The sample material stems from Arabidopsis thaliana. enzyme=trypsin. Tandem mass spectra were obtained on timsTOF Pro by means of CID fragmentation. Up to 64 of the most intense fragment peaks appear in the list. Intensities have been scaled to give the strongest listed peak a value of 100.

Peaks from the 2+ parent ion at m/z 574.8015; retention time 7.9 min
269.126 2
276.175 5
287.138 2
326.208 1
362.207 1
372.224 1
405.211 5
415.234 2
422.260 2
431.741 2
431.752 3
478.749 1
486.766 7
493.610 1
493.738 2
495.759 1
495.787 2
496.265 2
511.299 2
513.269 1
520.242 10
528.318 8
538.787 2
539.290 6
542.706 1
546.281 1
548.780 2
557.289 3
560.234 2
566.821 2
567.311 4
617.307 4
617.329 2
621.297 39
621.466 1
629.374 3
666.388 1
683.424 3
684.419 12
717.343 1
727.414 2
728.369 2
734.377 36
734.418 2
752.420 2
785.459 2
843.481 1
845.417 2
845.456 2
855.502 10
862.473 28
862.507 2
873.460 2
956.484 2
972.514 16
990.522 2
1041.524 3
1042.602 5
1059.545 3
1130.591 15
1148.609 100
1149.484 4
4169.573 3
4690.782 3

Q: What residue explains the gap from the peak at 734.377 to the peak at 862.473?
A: The residue matching the gap of 128.096 is lysine (K), residue mass 128.095.

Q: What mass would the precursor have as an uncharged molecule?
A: Using (m/z − 1.00728) × 2, the mass is 1147.588 Da.

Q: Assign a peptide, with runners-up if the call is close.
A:
1) ASQKLTDETR 99%

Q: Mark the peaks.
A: 1148.609 (precursor) | 621.297 (y5) | 734.377 (y6) | 862.473 (y7) | 972.514 (y8-H2O) | 520.242 (y4) | 528.318 (b5) | 486.766 (y8-H2O²⁺) | 539.290 (y9²⁺) | 405.211 (y3) | 1059.545 (y9-H2O) | 629.374 (b6) | 431.741 (y7²⁺) | 845.456 (y7-NH3) | 990.522 (y8) | 511.299 (b5-NH3) | 956.484 (b9-H2O) | 287.138 (b3) | 269.126 (b3-H2O) | 415.234 (b4) | 495.759 (y8²⁺) | 478.749 (b9-H2O²⁺) | 717.343 (y6-NH3)

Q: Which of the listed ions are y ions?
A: y3, y4, y5, y6, y7, y8 and y9.